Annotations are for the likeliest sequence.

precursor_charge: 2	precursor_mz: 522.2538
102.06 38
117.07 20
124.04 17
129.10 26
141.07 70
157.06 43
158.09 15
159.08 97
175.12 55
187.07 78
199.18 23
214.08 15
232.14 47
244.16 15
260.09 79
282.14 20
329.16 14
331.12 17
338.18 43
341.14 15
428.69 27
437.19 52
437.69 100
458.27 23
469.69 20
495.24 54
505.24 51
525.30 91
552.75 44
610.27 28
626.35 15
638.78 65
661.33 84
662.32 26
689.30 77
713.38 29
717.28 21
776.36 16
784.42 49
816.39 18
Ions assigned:
244.16 → y2 +PK
525.30 → y5 +PPS
626.35 → y6 +T
713.38 → y7 +S
784.42 → y8 +A
260.09 → b2 +SD(cam)
331.12 → b3 +A
129.10 → y1-H2O
Likeliest peptide: SD(cam)ASTPPSPK
Certainty: 0.55
Other candidates: (cam)-SDASTPPSPK (0.20)
Neutral mass: 1042.493 Da

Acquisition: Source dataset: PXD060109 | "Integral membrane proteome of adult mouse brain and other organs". Sample organism: Mus musculus. Recorded for this sample: genotype: wild type; material: bladder; extract: integral membrane fraction (carbonate-extracted); time: adult. For digestion, trypsin was used.